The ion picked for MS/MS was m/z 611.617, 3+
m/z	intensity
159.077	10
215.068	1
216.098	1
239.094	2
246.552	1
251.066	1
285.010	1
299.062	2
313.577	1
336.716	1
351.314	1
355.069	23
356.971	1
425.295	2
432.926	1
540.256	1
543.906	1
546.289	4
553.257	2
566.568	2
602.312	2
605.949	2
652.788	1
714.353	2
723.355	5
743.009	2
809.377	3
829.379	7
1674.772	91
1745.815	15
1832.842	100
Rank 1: SAGGDENKENERPSAGSK, 90%
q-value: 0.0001
Protein: Signal recognition particle subunit SRP68 (Srp68, Q8BMA6)
Location: 31-48
Protein's organism: Mus musculus
Residues whose order the peaks leave open: G4-D5, E6-R12, P13-K18
Ions assigned:
159.08,b2
216.10,b3
546.29,y6
605.95,precursor-NH3+++
714.35,y13-H2O++
723.36,y13++
809.38,y15++
829.38,y16-NH3++
1674.77,y16
1745.82,y17
1832.84,precursor

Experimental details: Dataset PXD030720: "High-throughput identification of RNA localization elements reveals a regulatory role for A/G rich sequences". Sample source (organism): Mus musculus. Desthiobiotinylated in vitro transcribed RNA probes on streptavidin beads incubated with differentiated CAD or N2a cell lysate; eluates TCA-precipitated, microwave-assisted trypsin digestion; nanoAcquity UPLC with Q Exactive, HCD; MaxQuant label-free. Conditions of this sample: material: RNA pull-down eluate from differentiated neuronal cell lysate; extract: desthiobiotinylated RNA affinity purification. The peptides result from digestion with trypsin. Data were collected on Q Exactive HF. Fragments with a clear isotope pattern were recalculated as singly charged ions.